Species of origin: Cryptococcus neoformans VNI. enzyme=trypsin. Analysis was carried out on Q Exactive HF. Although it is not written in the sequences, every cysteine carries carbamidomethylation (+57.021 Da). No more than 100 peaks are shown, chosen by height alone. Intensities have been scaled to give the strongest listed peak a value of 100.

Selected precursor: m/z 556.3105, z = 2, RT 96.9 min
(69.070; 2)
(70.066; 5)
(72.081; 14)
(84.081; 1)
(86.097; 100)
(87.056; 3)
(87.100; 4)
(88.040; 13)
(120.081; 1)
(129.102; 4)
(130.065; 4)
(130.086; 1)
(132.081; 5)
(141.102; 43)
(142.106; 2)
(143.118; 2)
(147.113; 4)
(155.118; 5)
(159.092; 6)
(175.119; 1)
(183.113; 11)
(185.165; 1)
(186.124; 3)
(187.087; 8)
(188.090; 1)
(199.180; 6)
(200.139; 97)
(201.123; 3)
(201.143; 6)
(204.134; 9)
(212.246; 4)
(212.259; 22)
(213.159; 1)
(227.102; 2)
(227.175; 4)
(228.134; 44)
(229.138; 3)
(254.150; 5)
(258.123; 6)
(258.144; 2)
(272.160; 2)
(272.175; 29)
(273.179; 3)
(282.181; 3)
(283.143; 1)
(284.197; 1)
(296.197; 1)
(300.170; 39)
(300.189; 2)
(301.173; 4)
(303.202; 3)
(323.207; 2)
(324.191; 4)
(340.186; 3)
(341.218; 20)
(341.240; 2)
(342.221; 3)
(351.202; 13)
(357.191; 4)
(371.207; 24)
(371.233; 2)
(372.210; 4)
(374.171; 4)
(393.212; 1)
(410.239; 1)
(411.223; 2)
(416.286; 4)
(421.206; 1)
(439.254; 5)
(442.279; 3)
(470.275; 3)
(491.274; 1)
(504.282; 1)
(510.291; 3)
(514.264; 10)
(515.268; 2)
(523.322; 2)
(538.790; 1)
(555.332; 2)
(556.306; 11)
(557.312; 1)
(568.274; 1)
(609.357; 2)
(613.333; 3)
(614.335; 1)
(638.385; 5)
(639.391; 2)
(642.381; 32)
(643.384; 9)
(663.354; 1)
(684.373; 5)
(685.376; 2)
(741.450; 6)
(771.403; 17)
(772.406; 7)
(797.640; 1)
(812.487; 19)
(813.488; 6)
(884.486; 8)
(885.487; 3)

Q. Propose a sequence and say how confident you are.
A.
1) NLLSAVYFGK [99%]

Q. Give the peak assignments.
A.
* 72.081 = imm V
* 84.081 = imm K-NH3
* 86.097 = imm L/I
* 87.056 = a1
* 87.100 = imm L/I isotope
* 120.081 = imm F
* 129.102 = y1-H2O
* 130.086 = y1-NH3
* 147.113 = y1
* 183.113 = int(LS-H2O)
* 186.124 = y2-H2O
* 199.180 = int(LL-CO)
* 200.139 = a2
* 201.123 = int(LS)
* 201.143 = a2 isotope
* 204.134 = y2
* 227.175 = int(LL)
* 228.134 = b2
* 229.138 = b2 isotope
* 254.150 = int(LSA-H2O)
* 258.144 = int(SAV)
* 272.160 = int(LSA)
* 323.207 = b3-H2O
* 324.191 = b3-NH3
* 341.218 = b3
* 342.221 = b3 isotope
* 351.202 = y3
* 410.239 = b4-H2O
* 411.223 = b4-NH3
* 421.206 = int(SAVY)
* 514.264 = y4
* 515.268 = y4 isotope
* 556.306 = parent++
* 613.333 = y5
* 614.335 = y5 isotope
* 684.373 = y6
* 685.376 = y6 isotope
* 771.403 = y7
* 772.406 = y7 isotope
* 884.486 = y8
* 885.487 = y8 isotope
Probable second peptide in the scan: IWAVPELVGK/2 at m/z 556.33, with b2 300.170, y3 303.202, b3 371.207, y4 416.286, b4 470.275, y6 642.381, y7 741.450, y8 812.487